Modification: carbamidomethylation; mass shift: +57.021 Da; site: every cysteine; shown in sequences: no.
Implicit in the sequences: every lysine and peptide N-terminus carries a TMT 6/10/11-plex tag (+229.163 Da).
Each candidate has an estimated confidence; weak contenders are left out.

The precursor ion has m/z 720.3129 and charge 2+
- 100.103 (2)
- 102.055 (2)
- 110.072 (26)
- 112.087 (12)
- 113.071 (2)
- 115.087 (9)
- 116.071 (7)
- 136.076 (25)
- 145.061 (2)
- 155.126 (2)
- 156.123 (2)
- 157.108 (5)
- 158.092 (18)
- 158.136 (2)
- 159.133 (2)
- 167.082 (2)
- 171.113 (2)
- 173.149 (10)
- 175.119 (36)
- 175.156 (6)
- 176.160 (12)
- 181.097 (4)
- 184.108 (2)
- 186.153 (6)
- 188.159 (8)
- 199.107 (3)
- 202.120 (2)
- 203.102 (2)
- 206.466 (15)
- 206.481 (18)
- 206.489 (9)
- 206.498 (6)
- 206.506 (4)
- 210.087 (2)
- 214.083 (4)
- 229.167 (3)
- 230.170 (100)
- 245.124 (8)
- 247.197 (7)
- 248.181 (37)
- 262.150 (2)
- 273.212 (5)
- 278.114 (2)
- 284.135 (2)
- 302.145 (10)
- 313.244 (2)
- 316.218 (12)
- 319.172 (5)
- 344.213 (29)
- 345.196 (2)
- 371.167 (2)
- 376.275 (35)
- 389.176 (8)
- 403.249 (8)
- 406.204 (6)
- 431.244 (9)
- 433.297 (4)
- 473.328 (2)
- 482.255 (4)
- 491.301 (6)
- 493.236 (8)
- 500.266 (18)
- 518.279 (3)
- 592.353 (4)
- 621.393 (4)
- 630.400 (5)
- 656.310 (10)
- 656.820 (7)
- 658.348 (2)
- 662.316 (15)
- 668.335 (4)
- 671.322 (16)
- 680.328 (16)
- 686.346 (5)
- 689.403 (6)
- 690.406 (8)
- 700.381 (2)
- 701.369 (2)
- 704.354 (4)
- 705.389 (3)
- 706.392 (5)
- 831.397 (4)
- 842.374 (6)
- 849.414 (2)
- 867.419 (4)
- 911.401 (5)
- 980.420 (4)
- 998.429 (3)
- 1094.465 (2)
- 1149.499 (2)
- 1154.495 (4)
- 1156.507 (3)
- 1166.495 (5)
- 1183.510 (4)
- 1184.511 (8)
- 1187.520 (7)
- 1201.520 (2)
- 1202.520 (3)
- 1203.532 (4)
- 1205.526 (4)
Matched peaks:
  112.09 R-NH3 immonium
  136.08 Y immonium
  157.11 y1-H2O
  158.09 y1-NH3
  175.12 y1
  230.17 cleaved tag
  245.12 y2-NH3
  262.15 y2
  302.15 y3-NH3
  316.22 a1
  319.17 y3
  344.21 b1
  389.18 y4-NH3
  403.25 a2
  406.20 y4
  431.24 b2
  493.24 y5
  500.27 b3-H3PO4
  671.32 prec-H3PO4++
  686.35 b4-H3PO4
  842.37 y7
  849.41 b5-H3PO4
  911.40 y8-H3PO4
  998.43 y9-H3PO4
Shortlist:
  NSS(+79.97)WYSSGSR	0.98
Chemical formula: C55[13C]4H88N16[15N]O23P | Error: +2.2 ppm | Intensity explained: 45% | Backbone bonds with an ion: 8 of 9 | Neutral mass: 1438.611 Da | Residues the ladder does not order: W4-Y5

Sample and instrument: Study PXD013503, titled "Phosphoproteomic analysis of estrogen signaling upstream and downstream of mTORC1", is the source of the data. Sample origin: Homo sapiens. Instrument used: Q Exactive.